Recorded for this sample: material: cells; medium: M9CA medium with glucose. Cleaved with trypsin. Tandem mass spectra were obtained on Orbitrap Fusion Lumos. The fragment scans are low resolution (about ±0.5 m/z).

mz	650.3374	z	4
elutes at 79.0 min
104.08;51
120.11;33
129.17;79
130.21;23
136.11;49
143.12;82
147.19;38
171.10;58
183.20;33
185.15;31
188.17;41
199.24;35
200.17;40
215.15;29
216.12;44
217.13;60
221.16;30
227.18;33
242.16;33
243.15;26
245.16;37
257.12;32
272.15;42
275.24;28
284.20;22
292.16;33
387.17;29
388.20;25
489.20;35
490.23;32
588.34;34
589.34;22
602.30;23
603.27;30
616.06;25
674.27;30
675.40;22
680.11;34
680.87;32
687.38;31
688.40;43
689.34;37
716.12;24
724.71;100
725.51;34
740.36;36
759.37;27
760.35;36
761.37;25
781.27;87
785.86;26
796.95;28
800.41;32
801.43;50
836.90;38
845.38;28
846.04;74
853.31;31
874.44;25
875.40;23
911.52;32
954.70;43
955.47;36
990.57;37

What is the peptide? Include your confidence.
1. NTYGALASMELAQQFVDKNELKK	99%

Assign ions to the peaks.
immonium M = 104.08 | immonium F = 120.11 | immonium Y = 136.11 | y1 = 147.19 | a2 = 188.17 | b2 = 216.12 | y2 = 275.24 | b6-H2O = 602.30 | b6-NH3 or b12-H2O++ = 603.27 | b7-NH3 = 674.27 | y12++ = 724.71 | y6 = 759.37 | y13++ = 781.27 | y14++ = 845.38 | y7 = 874.44 | y16++ = 954.70

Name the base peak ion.
The peak at m/z 724.71 is assigned to y12++, which represents the last 12 residues (AQQFVDKNELKK), charge 2+.

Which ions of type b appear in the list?
b2.